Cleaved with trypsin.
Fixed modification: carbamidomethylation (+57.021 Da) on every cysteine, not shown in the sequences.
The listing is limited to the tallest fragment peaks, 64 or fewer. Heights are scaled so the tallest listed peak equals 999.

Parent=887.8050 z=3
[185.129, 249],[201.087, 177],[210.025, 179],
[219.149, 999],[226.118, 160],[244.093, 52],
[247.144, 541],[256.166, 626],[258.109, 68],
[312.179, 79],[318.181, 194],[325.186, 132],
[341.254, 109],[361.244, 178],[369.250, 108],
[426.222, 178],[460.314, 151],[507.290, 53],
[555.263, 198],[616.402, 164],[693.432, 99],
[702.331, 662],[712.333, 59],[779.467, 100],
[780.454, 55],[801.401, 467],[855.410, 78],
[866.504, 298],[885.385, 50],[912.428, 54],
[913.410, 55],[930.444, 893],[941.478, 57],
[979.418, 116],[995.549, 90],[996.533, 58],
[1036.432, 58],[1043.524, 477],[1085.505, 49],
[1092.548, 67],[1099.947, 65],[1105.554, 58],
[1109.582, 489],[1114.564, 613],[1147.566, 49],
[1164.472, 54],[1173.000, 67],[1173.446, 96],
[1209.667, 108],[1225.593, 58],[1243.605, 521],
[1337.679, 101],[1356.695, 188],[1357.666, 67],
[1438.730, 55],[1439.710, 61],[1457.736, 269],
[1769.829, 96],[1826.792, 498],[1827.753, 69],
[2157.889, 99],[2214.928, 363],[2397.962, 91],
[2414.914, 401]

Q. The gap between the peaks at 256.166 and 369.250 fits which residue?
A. Subtraction gives 113.084, which matches the residue mass of leucine or isoleucine (L/I) (113.084).

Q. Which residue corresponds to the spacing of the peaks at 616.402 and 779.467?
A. The interval measures 163.065 and matches tyrosine (Y), residue mass 163.063.

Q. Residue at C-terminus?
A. Lysine, K.

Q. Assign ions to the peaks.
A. {"y3": 361.244, "y4": 460.314, "y6": 616.402, "y7": 779.467, "y8": 866.504, "y9": 995.549, "y10": 1109.582, "y13": 1438.730, "b2": 185.129, "b3": 256.166, "b4": 369.250, "b7": 693.432, "y10-NH3": 1092.548, "a4": 341.254, "internal PQV": 325.186}

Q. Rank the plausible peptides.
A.
#1 AIALPQVTVSNETEVNESYGVVTLK	0.99

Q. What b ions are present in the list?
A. b2, b3, b4 and b7.

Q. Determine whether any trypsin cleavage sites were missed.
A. Zero missed sites.

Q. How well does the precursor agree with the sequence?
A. The m/z calculates to 887.8042, so the error is +0.9 ppm.